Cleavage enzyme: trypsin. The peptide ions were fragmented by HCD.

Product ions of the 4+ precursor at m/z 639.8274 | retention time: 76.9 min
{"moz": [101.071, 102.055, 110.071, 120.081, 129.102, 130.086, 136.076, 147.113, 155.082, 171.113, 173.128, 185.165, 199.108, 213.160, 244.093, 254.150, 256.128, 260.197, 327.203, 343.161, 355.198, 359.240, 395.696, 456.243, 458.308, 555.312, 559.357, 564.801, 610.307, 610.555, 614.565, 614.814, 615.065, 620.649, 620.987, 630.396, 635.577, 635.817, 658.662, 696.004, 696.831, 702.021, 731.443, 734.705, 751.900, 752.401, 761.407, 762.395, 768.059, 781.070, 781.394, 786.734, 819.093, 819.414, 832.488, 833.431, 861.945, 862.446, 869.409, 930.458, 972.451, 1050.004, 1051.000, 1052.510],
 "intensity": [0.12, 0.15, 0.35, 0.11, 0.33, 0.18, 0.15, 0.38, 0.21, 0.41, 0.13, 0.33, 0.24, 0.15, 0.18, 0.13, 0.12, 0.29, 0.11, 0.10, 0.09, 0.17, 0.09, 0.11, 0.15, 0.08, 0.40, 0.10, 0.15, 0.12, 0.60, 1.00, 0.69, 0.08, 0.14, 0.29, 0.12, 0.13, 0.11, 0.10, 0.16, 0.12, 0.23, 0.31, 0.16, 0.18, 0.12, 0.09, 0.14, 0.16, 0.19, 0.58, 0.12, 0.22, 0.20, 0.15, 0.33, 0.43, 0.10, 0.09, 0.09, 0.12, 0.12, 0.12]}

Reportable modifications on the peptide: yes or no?
No modifications to list.

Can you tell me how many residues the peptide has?
Residues: 23.

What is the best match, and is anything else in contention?
* TPGVVENHGYFLNPSRSSPQEIK - firm

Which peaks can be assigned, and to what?
* 101.071 = Q immonium
* 102.055 = E immonium
* 110.071 = H immonium
* 120.081 = F immonium
* 129.102 = y1-H2O
* 130.086 = y1-NH3
* 136.076 = Y immonium
* 147.113 = y1
* 171.113 = a2
* 199.108 = b2
* 254.150 = internal PGV
* 256.128 = b3
* 260.197 = y2
* 327.203 = a4
* 343.161 = internal VEN
* 355.198 = b4
* 564.801 = y10 2+
* 614.565 = y22 4+
* 614.814 = y22 4+ isotope
* 615.065 = y22 4+ 2nd isotope
* 620.649 = y16 3+
* 620.987 = y16 3+ isotope
* 635.577 = precursor-NH3 4+
* 658.662 = y17 3+
* 734.705 = y19 3+
* 751.900 = y13 2+
* 752.401 = y13 2+ isotope
* 786.734 = y21 3+
* 819.093 = y22 3+
* 833.431 = y14 2+
* 861.945 = y15 2+
* 862.446 = y15 2+ isotope
* 930.458 = y16 2+